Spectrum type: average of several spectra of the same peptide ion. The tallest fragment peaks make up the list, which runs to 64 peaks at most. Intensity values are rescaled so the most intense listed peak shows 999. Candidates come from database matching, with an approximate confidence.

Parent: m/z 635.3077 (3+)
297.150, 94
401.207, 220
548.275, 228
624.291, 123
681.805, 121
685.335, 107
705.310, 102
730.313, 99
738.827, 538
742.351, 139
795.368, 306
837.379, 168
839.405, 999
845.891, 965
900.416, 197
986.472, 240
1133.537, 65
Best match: NVTINDNFFPGHFPER
How sure: confident, 99%
Runners-up: none
Molecular formula: C87H122N24O25
Calculated mass: 1902.9013 Da
Matched intensity: 98%
Bond coverage: 12 of 15
Residues whose order the peaks leave open: N1-V2, P14-R16
Identified fragments:
401.21 y3
548.28 y4
685.34 y5
742.35 y6
839.41 y7
986.47 y8
1133.54 y9
624.29 y10++
681.81 y11++
738.83 y12++
795.37 y13++
845.89 y14++
730.31 y12-NH3++
837.38 y14-NH3++
297.15 b3-H2O
900.42 b8-H2O

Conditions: Material from Zea mays was analysed. Peptides were fragmented with CID.